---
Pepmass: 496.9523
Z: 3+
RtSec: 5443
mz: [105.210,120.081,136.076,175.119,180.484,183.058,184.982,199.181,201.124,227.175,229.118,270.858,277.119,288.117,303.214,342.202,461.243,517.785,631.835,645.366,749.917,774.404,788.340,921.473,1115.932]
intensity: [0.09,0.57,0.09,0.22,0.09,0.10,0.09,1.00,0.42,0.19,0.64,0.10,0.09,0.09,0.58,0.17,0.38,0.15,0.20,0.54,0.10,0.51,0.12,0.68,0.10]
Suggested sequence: LLDLIFEGGIDKR [99%]
Precursor error: +0.2 ppm
Matched intensity: 87%
Species: Bacillus subtilis
Precursor neutral mass: 1487.835 Da
Peaks accounted for: 175.119 y1, 303.214 y2, 645.366 y6, 774.404 y7, 921.473 y8, 461.243 y8^2+, 517.785 y9^2+, 631.835 y11^2+, 227.175 b2, 342.202 b3, 199.181 a2, 201.124 internal LD-28, 229.118 internal LD, 277.119 internal FE, 120.081 immonium F

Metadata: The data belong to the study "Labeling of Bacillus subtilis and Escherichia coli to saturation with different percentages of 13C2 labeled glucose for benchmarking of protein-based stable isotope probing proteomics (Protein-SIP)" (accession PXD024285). The study covers Escherichia coli and Bacillus subtilis subsp. subtilis 6051-HGW. Recorded for this sample: strain: ATCC 6051; material: cells; medium: Bacillus minimal medium with glucose; treatment: glucose-2-13C labeling; dose: 0% 13C2 glucose (natural abundance). Enzyme used for proteolysis: trypsin. Acquired on Q Exactive Plus with HCD.